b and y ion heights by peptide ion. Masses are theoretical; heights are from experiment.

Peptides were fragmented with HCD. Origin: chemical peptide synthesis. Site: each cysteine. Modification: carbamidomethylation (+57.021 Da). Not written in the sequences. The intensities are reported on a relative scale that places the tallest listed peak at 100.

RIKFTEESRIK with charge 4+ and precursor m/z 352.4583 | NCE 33
147.113,23 [y_1] | 252.169,20 [y_4++] | 260.197,6 [y_2] |
270.192,50 [b_2] | 273.182,21 [b_4++] | 316.690,4 [y_5++] |
323.705,3 [b_5++] | 381.211,7 [y_6++] | 383.212,14 [b_9+++] |
398.287,83 [b_3] | 416.298,7 [y_3] | 431.735,23 [y_7++] |
496.264,3 [b_8++] | 503.330,61 [y_4] | 505.269,5 [y_8++] |
545.356,5 [b_4] | 569.317,7 [y_9++] | 632.373,100 [y_5] |
761.415,53 [y_6] | 862.463,25 [y_7] | 1009.531,5 [y_8]

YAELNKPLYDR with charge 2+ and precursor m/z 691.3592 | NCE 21
175.119,31 [y_1] | 235.108,19 [b_2] | 290.146,7 [y_2] |
364.150,34 [b_3] | 453.209,3 [y_3] | 477.234,18 [b_4] |
509.788,29 [y_8++] | 574.309,52 [y_9++] | 591.277,17 [b_5] |
609.828,21 [y_10++] | 663.346,100 [y_5] | 719.372,21 [b_6] |
791.441,25 [y_6] | 905.484,39 [y_7] | 1018.568,17 [y_8] |
1147.611,9 [y_9] | 1207.599,26 [b_10]

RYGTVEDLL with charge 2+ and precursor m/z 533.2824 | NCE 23
132.102,24 [y_1] | 245.186,9 [y_2] | 289.158,1 [b_5++] |
353.680,4 [b_6++] | 360.213,2 [y_3] | 411.193,27 [b_7++] |
467.735,14 [b_8++] | 478.241,2 [b_4] | 489.255,1 [y_4] |
577.309,17 [b_5] | 706.352,13 [b_6] | 821.379,100 [b_7] |
934.463,57 [b_8]

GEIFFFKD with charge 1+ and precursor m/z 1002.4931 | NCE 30
187.071,16 [b_2] | 262.140,48 [y_2] | 300.155,100 [b_3] |
409.208,38 [y_3] | 447.224,50 [b_4] | 556.277,22 [y_4] |
594.292,24 [b_5] | 703.345,22 [y_5] | 741.361,9 [b_6] |
816.429,8 [y_6]

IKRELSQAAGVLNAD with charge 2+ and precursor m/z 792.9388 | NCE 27
205.082,8 [y_2] | 319.125,22 [y_3] | 398.287,3 [b_3] |
432.209,25 [y_4] | 499.293,6 [b_9++] | 527.330,3 [b_4] |
527.804,36 [b_10++] | 531.277,3 [y_5] | 577.338,83 [b_11++] |
588.299,8 [y_6] | 633.880,64 [b_12++] | 640.414,11 [b_5] |
659.336,8 [y_7] | 690.902,86 [b_13++] | 726.420,100 [b_14++] |
727.446,6 [b_6] | 730.373,3 [y_8] | 736.397,3 [y_14++] |
855.505,17 [b_7] | 926.542,22 [b_8] | 997.579,36 [b_9] |
1054.600,14 [b_10] | 1153.669,53 [b_11] | 1266.753,33 [b_12] |
1343.691,6 [y_13]

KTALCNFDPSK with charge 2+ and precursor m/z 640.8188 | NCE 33
147.113,22 [y_1] | 230.150,6 [b_2] | 234.145,18 [y_2] |
301.187,5 [b_3] | 331.198,100 [y_3] | 414.271,6 [b_4] |
446.225,9 [y_4] | 574.302,4 [b_5] | 593.293,5 [y_5] |
688.345,2 [b_6] | 707.336,8 [y_6] | 835.413,3 [b_7] |
867.367,16 [y_7] | 950.440,50 [b_8] | 980.451,11 [y_8] |
1051.488,21 [y_9] | 1134.525,6 [b_10] | 1152.535,21 [y_10]

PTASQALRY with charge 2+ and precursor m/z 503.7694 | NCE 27
182.081,3 [y_1] | 199.108,28 [b_2] | 270.145,7 [b_3] |
338.182,5 [y_2] | 357.177,6 [b_4] | 369.201,1 [y_6++] |
413.233,11 [b_8++] | 451.266,6 [y_3] | 455.243,2 [y_8++] |
485.235,3 [b_5] | 522.303,19 [y_4] | 650.362,16 [y_5] |
737.394,39 [y_6] | 808.431,100 [y_7] | 909.479,76 [y_8]

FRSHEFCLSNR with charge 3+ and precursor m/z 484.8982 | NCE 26
175.119,7 [y_1] | 264.638,22 [b_4++] | 289.162,6 [y_2] |
304.177,3 [b_2] | 325.158,10 [y_5++] | 329.159,86 [b_5++] |
376.194,64 [y_3] | 391.209,2 [b_3] | 398.692,11 [y_6++] |
402.693,49 [b_6++] | 463.213,2 [y_7++] | 482.708,53 [b_7++] |
489.278,82 [y_4] | 528.268,62 [b_4] | 531.743,2 [y_8++] |
539.250,8 [b_8++] | 575.259,3 [y_9++] | 582.766,2 [b_9++] |
639.788,1 [b_10++] | 649.309,100 [y_5] | 653.309,2 [y_10++] |
657.310,44 [b_5] | 796.377,53 [y_6] | 804.379,14 [b_6] |
925.420,10 [y_7] | 964.409,3 [b_7]

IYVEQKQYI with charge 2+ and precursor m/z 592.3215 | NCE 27
132.102,14 [y_1] | 277.155,100 [b_2] | 295.165,22 [y_2] |
376.223,12 [b_3] | 423.224,3 [y_3] | 445.243,6 [b_7++] |
454.248,6 [y_7++] | 505.266,5 [b_4] | 526.774,5 [b_8++] |
535.779,4 [y_8++] | 551.319,19 [y_4] | 633.324,5 [b_5] |
679.377,21 [y_5] | 761.419,8 [b_6] | 808.420,41 [y_6] |
889.478,34 [b_7] | 907.488,85 [y_7] | 1052.541,13 [b_8] |
1070.552,23 [y_8]

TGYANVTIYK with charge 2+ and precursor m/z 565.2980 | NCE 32
147.113,16 [y_1] | 159.076,33 [b_2] | 310.176,46 [y_2] |
322.140,32 [b_3] | 393.177,5 [b_4] | 423.260,18 [y_3] |
486.263,6 [y_8++] | 507.220,2 [b_5] | 524.308,39 [y_4] |
606.288,4 [b_6] | 623.376,18 [y_5] | 707.336,1 [b_7] |
737.419,61 [y_6] | 808.456,100 [y_7] | 820.420,2 [b_8] |
971.520,28 [y_8] | 1028.541,25 [y_9]

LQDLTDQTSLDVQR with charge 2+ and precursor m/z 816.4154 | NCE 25
175.119,11 [y_1] | 242.150,57 [b_2] | 303.178,20 [y_2] |
357.177,68 [b_3] | 402.246,17 [y_3] | 470.261,20 [b_4] |
517.273,29 [y_4] | 571.309,12 [b_5] | 581.789,1 [y_10++] |
630.357,12 [y_5] | 638.331,1 [y_11++] | 686.336,11 [b_6] |
695.844,3 [y_12++] | 717.389,45 [y_6] | 759.873,15 [y_13++] |
814.394,8 [b_7] | 818.437,53 [y_7] | 915.442,7 [b_8] |
946.495,31 [y_8] | 1002.474,3 [b_9] | 1061.522,68 [y_9] |
1115.558,4 [b_10] | 1162.570,99 [y_10] | 1230.585,5 [b_11] |
1275.654,25 [y_11] | 1329.653,3 [b_12] | 1390.681,100 [y_12] |
1457.712,1 [b_13]